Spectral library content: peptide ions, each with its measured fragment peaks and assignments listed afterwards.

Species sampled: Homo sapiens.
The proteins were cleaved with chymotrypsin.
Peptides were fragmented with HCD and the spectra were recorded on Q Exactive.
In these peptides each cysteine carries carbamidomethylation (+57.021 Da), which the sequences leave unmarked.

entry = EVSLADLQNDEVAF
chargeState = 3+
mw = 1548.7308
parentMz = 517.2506
idx,Mass,height (%),Annotation
1,120.081,84,imm. F
2,129.102,5,
3,130.065,6,
4,131.082,3,
5,136.075,4,
6,159.092,6,
7,160.318,3,
8,166.086,100,y1
9,169.097,17,
10,173.128,5,
11,183.113,9,
12,186.124,3,
13,188.071,6,
14,201.123,26,a2
15,205.097,3,
16,211.107,3,b2-18
17,215.139,3,
18,217.082,3,internal DE-28
19,221.129,4,
20,229.118,9,b2
21,229.154,3,
22,230.077,10,internal ND
23,237.123,19,y2
24,242.149,3,internal LQ
25,243.981,3,
26,245.077,8,internal DE
27,263.105,3,
28,268.165,8,
29,298.139,10,b3-18
30,300.153,3,internal LAD
31,316.152,4,b3
32,341.107,4,internal NDE-18
33,351.200,3,
34,352.206,5,
35,359.119,15,internal NDE
36,365.214,5,
37,370.214,3,
38,383.228,4,
39,386.237,3,
40,387.188,6,internal SLAD
41,393.214,4,
42,411.224,10,b4-18
43,418.217,3,
44,429.234,3,b4
45,458.193,3,
46,468.388,3,
47,470.154,5,
48,482.261,7,b5-18
49,487.180,4,internal QNDE
50,489.285,6,
51,499.276,4,
52,500.277,4,b5
53,578.355,5,
54,584.901,3,
55,585.345,3,
56,586.248,5,
57,597.287,7,b6-18
58,600.268,4,
59,615.298,7,b6
60,710.373,4,b7-18
61,728.387,4,b7
62,755.446,7,
63,868.523,4,
64,932.505,3,
Confidence: 99%

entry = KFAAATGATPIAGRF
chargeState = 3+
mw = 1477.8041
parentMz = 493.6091
idx,Mass,height (%),Annotation
1,120.081,20,imm. F
2,129.102,48,
3,132.102,8,
4,136.076,10,
5,143.118,7,
6,156.077,4,
7,166.086,9,y1
8,171.113,4,
9,173.128,4,
10,182.081,8,
11,183.149,35,internal PI-28
12,187.144,10,
13,188.070,4,
14,199.180,4,
15,201.123,4,
16,211.144,11,internal PI
17,215.139,7,
18,219.113,4,internal FA
19,228.134,5,
20,229.155,17,
21,230.114,5,internal ATG
22,235.118,5,
23,253.166,5,
24,260.197,4,
25,263.103,9,
26,280.129,16,
27,286.663,6,b6-18^2+
28,290.149,4,internal FAA
29,296.124,4,
30,303.177,5,
31,306.163,4,
32,315.173,10,b7-18^2+
33,328.218,4,
34,330.695,54,y6^2+
35,345.224,10,
36,346.227,18,
37,379.208,15,y3
38,381.220,5,y7^2+
39,387.219,5,
40,410.220,5,b9^2+
41,435.746,6,
42,450.245,71,y4
43,476.269,6,
44,487.606,4,precursor-18^3+
45,489.283,6,b5
46,513.316,10,
47,518.263,5,
48,560.264,4,
49,563.330,36,y5
50,590.333,4,b6
51,629.337,5,b7-18
52,643.358,5,y6-17
53,647.351,25,b7
54,660.382,100,y6
55,690.390,4,a8
56,700.375,6,b8-18
57,718.388,31,b8
58,744.447,5,
59,761.431,4,y7
60,775.410,4,
61,801.424,11,b9-18
62,815.480,6,
63,819.436,13,b9
64,871.481,5,y9-18
Confidence: 99%

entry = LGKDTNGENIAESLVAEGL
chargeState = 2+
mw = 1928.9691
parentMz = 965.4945
idx,Mass,height (%),Annotation
1,129.102,17,
2,132.102,29,y1
3,171.113,23,b2
4,173.091,24,internal AE-28
5,189.123,50,y2
6,200.139,13,
7,201.087,100,internal AE
8,201.123,15,internal SL
9,258.109,21,internal AEG
10,282.145,12,
11,287.135,20,
12,300.155,54,y3-18
13,300.191,14,internal SLV
14,302.149,27,
15,318.165,29,y3
16,371.189,26,y4-18
17,385.169,16,
18,389.203,55,y4
19,414.209,21,
20,470.259,13,y5-18
21,482.261,15,
22,488.271,18,y5
23,500.269,18,
24,557.281,11,b11^2+
25,621.802,17,b12^2+
26,629.320,19,b6
27,647.308,15,
28,647.796,18,
29,656.312,73,b13-18^2+
30,665.315,48,b13^2+
31,698.857,23,
32,703.847,15,
33,704.342,15,
34,707.861,42,
35,712.855,41,b14-18^2+
36,713.348,27,b14-17^2+
37,715.348,13,
38,721.854,19,b14^2+
39,730.396,12,
40,731.402,33,
41,771.393,15,b15^2+
42,815.384,25,b8
43,816.374,12,
44,844.500,11,
45,929.434,32,b9
46,985.578,15,
47,1014.520,15,a10
48,1025.484,18,b10-17
49,1042.517,53,b10
50,1069.128,30,
51,1069.629,77,
52,1113.552,32,b11
53,1119.649,12,
54,1225.577,12,b12-17
55,1242.597,32,b12
56,1267.723,15,
57,1268.226,94,
58,1303.741,12,
59,1311.616,16,b13-18
60,1329.631,28,b13
61,1424.693,18,b14-18
62,1442.711,45,b14
63,1541.783,60,b15
64,1612.801,23,
Confidence: 99%

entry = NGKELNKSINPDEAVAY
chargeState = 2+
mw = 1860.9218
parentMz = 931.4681
idx,Mass,height (%),Annotation
1,129.102,18,
2,171.113,12,internal AV
3,182.081,11,y1
4,213.087,12,internal PD
5,253.118,19,y2
6,283.140,11,b3-17
7,300.165,8,b3
8,316.114,5,internal DEA
9,342.129,26,internal PDE
10,413.167,40,internal PDEA
11,429.209,16,b4
12,456.171,7,internal NPDE
13,484.243,9,
14,512.235,23,internal PDEAV
15,527.208,13,
16,542.293,22,b5
17,577.206,6,
18,583.271,11,internal PDEAVA
19,593.356,13,
20,626.277,13,
21,639.311,5,b6-17
22,642.313,6,
23,647.326,5,b12-17^2+
24,655.837,20,b12^2+
25,656.337,21,b6
26,670.352,5,
27,697.316,6,
28,698.854,7,
29,699.341,7,
30,711.848,9,b13-17^2+
31,720.360,25,b13^2+
32,733.369,7,
33,738.359,12,
34,741.879,24,
35,746.872,19,b14-18^2+
36,747.368,30,b14-17^2+
37,755.878,100,b14^2+
38,764.345,17,y7
39,782.899,11,
40,784.429,16,b7
41,791.412,33,
42,796.407,10,b15-18^2+
43,796.900,16,b15-17^2+
44,805.412,45,b15^2+
45,826.933,5,
46,832.421,7,b16-17^2+
47,840.931,24,b16^2+
48,855.428,7,
49,871.461,5,b8
50,954.489,7,
51,966.536,7,b9-18
52,967.527,5,b9-17
53,969.466,7,
54,984.545,19,b9
55,1068.531,7,
56,1081.560,15,b10-17
57,1098.589,56,b10
58,1152.612,5,
59,1169.625,8,
60,1310.665,10,b12
61,1320.632,5,y12
62,1439.705,7,b13
63,1510.749,10,b14
64,1562.774,5,y14
Confidence: 99%

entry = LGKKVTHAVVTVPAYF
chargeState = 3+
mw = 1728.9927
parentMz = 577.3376
idx,Mass,height (%),Annotation
1,120.081,41,imm. F
2,129.102,11,
3,136.076,100,imm. Y
4,141.102,8,b3-18^2+
5,157.097,2,
6,166.086,55,y1
7,169.097,18,internal PA
8,173.128,5,internal VT-28
9,183.113,3,internal VT-18
10,185.092,9,
11,186.124,4,internal GK
12,187.144,20,
13,200.139,10,
14,201.123,6,internal VT
15,211.107,2,
16,215.139,3,
17,216.098,2,
18,228.134,29,
19,263.139,96,
20,282.181,3,b3-17
21,297.156,2,
22,298.139,2,
23,304.165,4,
24,315.166,11,
25,329.149,23,y2
26,332.160,9,internal PAY
27,350.171,37,
28,418.260,4,b8^2+
29,453.796,4,
30,467.795,14,b9^2+
31,497.239,6,y4
32,502.307,2,
33,503.334,3,
34,509.315,2,
35,517.329,11,b10^2+
36,544.851,2,
37,550.337,2,
38,551.840,6,
39,558.847,28,b11-18^2+
40,567.853,19,b11^2+
41,594.386,4,
42,595.378,3,
43,599.872,2,
44,601.379,4,
45,603.390,4,
46,607.368,3,
47,608.383,31,b12-18^2+
48,617.387,32,b12^2+
49,633.374,3,
50,634.661,2,
51,642.894,5,
52,647.829,3,
53,651.900,4,
54,665.916,5,b13^2+
55,692.428,5,b14-18^2+
56,701.432,13,b14^2+
57,835.518,3,b8
58,934.584,4,b9
59,940.460,3,
60,1033.667,4,
61,1034.654,3,
62,1134.697,2,b11
63,1215.755,3,b12-18
64,1233.765,7,b12
Confidence: 99%